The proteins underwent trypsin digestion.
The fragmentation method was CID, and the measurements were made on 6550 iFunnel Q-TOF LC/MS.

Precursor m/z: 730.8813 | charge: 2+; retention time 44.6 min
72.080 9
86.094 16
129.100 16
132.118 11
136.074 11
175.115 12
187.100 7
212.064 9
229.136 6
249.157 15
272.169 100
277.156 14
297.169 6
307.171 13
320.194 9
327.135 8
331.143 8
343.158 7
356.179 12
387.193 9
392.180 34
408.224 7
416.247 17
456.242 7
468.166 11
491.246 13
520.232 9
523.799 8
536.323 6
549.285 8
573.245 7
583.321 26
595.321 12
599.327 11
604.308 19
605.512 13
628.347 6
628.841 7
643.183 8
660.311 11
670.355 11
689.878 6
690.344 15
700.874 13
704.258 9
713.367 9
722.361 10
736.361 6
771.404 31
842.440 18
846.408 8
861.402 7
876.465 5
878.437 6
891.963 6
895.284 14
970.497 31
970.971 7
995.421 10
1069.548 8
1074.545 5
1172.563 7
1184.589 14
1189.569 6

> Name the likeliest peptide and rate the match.
YLDVQATSPVDPR
Confidence: 0.90

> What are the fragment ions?
272.169 y2 +PR
387.193 y3 +D
583.321 y5 +PV
670.355 y6 +S
771.404 y7 +T
842.440 y8 +A
970.497 y9 +Q
1069.548 y10 +V
1184.589 y11 +D
277.156 b2 +YL
392.180 b3 +D
491.246 b4 +V
690.344 b6 +QA
878.437 b8 +TS
1074.545 b10 +PV
1189.569 b11 +D
861.402 b8-NH3
1172.563 b11-NH3
249.157 a2
722.361 prec-NH3++
343.158 internal DVQ
456.242 internal LDVQ
72.080 imm V
86.094 imm L/I
136.074 imm Y

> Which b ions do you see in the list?
b2, b3, b4, b6, b8, b10 and b11.